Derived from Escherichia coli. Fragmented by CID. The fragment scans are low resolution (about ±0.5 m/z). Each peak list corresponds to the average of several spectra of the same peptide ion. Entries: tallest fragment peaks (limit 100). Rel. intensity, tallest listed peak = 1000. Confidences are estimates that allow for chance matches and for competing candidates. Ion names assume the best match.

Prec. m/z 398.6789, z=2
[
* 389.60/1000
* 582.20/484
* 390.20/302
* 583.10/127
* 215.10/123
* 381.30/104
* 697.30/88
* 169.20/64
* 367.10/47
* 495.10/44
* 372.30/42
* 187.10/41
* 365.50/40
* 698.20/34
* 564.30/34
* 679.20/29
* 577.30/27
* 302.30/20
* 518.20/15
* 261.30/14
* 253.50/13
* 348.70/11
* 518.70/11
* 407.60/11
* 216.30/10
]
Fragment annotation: precursor-H2O^2 389.60; y5 582.20; y5 13C 583.10; b2 215.10; y6 697.30; y4 495.10; a2 187.10; y6 13C 698.20; y5-H2O 564.30; y6-H2O 679.20; b3 302.30; b5-H2O 518.20
Call: VDSSM[Oxidation]NK (confidence 99%)
Mods: oxidation on M5 | Chemical formula: C30H53N9O14S | Calculated mass: 795.3433 Da | Explained intensity: 75% | Cleavages seen: 3 of 6 | Source protein: Osmotically-inducible protein Y (osmY, P0AFH8) | Location: 43-49 | Residues the ladder does not order: S4-K7